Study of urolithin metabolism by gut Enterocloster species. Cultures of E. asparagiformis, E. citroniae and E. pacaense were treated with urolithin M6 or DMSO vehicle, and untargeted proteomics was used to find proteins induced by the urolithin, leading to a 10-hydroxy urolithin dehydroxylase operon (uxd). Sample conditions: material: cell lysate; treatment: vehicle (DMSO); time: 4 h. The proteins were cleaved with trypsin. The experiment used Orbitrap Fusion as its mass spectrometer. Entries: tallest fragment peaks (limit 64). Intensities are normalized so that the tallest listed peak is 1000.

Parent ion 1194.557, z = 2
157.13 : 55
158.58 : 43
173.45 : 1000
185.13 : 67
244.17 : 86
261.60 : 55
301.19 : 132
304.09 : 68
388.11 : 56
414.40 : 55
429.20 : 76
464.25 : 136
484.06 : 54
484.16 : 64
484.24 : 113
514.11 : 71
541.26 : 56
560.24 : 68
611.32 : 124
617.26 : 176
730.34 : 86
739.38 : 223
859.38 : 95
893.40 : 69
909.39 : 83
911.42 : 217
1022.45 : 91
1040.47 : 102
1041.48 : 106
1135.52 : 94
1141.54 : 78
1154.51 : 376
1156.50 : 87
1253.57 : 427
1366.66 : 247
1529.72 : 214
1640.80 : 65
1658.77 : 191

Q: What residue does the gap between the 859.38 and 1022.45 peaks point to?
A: That is a gap of 163.07, so it matches tyrosine (Y) (residue mass 163.06).

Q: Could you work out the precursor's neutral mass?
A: It is 2387.099 Da, since (m/z − 1.00728) × 2 gives that value.

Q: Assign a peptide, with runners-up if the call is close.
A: ALEDMGLEYIVNEGDGAFYGPK
Confidence: 0.99

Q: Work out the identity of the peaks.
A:
244.17,y2+
301.19,y3+
464.25,y4+
611.32,y5+
739.38,y7+
911.42,y9+
1040.47,y10+
1154.51,y11+
1253.57,y12+
1366.66,y13+
1529.72,y14+
1658.77,y15+
185.13,b2+
429.20,b4+
560.24,b5+
617.26,b6+
730.34,b7+
859.38,b8+
1022.45,b9+
157.13,a2+
304.09,internal DMG
1041.48,y10+ isotope

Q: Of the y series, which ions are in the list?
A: y2, y3, y4, y5, y7, y9, y10, y11, y12, y13, y14 and y15.

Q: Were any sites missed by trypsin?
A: Count: 0.

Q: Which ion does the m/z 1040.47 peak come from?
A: m/z 1040.47 is identified as y10+, representing the last 10 residues (EGDGAFYGPK), charge 1+.

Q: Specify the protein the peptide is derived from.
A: Threonine--tRNA ligase (thrS, A0AA41FJ09, Enterocloster citroniae), residues 391 to 412.